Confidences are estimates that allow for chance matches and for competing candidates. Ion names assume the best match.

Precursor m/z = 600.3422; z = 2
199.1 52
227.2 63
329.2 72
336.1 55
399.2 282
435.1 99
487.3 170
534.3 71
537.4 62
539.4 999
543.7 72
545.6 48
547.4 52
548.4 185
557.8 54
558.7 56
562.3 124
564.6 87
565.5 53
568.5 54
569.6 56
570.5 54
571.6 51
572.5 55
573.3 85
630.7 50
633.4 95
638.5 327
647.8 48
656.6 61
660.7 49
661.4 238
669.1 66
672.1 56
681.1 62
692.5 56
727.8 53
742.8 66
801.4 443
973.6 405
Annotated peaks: 329.2 y3 +GPR, 539.4 y5 +PI, 638.5 y6 +V, 801.4 y7 +Y, 973.6 y8 +D(cam), 487.3 y8++, 227.2 b2 +LL, 399.2 b3 +D(cam), 562.3 b4 +Y, 661.4 b5 +V, 199.1 a2, 534.3 a4, 633.4 a5
Best match: LLD(cam)YVPIGPR, 90%
Mods: carbamidomethylation on D3
Molecular formula: C56H90N14O15
Calculated monoisotopic mass: 1198.6710 Da
Intensity explained: 66%
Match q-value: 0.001
Observed mass: 1198.670 Da

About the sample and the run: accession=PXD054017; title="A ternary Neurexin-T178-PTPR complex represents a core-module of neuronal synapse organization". The study's record names Mus musculus and Rattus norvegicus. The sample: material: brain membrane fraction; treatment: affinity purification with anti-RTN4R; method: Orbitrap Elite, CID top10. Digestion was done with trypsin. MS2 resolution: low (0.5 m/z tolerance).